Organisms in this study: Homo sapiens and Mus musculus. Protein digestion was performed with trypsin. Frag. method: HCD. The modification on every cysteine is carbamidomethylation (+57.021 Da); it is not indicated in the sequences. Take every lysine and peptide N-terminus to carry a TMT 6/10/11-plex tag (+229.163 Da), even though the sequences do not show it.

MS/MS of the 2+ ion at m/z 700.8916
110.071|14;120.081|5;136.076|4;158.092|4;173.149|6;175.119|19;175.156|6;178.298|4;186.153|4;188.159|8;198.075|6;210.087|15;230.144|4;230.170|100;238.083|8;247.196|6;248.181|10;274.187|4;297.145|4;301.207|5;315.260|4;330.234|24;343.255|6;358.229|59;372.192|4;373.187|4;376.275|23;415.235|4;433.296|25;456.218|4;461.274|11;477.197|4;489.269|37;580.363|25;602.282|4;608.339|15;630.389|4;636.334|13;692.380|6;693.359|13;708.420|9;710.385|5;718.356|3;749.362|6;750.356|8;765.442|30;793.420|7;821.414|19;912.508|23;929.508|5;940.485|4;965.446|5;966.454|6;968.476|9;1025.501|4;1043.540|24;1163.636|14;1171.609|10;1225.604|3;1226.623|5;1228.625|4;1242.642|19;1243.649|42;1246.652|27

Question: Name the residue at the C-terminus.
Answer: That is lysine (K).

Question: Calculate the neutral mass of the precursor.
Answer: 1399.769 Da = 2 × (m/z − 1.00728).

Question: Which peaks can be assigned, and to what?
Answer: 120.081 is imm. F | 230.170 is cleaved tag | 330.234 is a1 | 358.229 is b1 | 376.275 is y1 | 433.296 is y2 | 461.274 is a2 | 489.269 is b2 | 580.363 is y3 | 608.339 is a3 | 636.334 is b3 | 692.380 is precursor-NH3^2 | 693.359 is b4 | 708.420 is y4 | 765.442 is y5 | 793.420 is a5 | 821.414 is b5 | 912.508 is y6 | 940.485 is a6 | 968.476 is b6 | 1025.501 is b7 | 1043.540 is y7

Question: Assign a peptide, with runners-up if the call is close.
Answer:
1) QMFGQFGK (0.99)

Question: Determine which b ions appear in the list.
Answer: b1, b2, b3, b4, b5, b6 and b7.

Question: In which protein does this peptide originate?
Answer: RNA binding protein fox-1 homolog 1 (RBFOX1, Q9NWB1, Homo sapiens), residues 135 to 142; the same sequence is also encoded elsewhere (other genes: 5).

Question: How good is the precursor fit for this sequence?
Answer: Referenced to the computed m/z of 700.8917, the error is -0.1 ppm.